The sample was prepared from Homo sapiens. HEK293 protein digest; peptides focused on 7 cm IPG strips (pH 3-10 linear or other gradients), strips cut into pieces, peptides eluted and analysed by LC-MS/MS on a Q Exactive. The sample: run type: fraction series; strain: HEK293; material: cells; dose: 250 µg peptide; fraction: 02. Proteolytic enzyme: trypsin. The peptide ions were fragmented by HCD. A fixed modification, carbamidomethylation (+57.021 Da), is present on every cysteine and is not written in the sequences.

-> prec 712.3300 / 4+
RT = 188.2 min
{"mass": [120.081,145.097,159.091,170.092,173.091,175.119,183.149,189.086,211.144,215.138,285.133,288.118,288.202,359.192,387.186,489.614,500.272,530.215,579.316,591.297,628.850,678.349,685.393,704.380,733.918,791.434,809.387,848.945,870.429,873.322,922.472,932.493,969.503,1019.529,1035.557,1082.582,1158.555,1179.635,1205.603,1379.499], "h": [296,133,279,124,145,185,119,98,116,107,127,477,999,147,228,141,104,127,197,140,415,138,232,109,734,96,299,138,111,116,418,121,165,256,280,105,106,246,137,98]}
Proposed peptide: NMFHPMDFEDDPLVLNEIREDLR isolated at M+1
Probability correct: 80%
Competing matches: N[Deamidated]MFHPMDFEDDPLVLNEIREDLR, probability 10%
Protein: 17S U2 SnRNP complex component HTATSF1 (HTATSF1, O43719)
Peak annotations (top candidate): 175.119 (y1) | 288.202 (y2) | 579.316 (y9^2) | 628.850 (y10^2) | 685.393 (y11^2) | 733.918 (y12^2) | 489.614 (y12^3) | 791.434 (y13^2) | 848.945 (y14^2) | 1158.555 (y19^2) | 530.215 (b4) | 1379.499 (b11) | 183.149 (internal PL-CO) | 211.144 (internal PL) | 285.133 (internal FH) | 120.081 (imm(F))
Probably co-isolated: TADVIIMMLDATK (2+), giving 173.091 (b2) | 288.118 (b3) | 387.186 (b4) | 500.272 (b5) | 678.349 (y6) | 809.387 (y7) | 922.472 (y8) | 1035.557 (y9)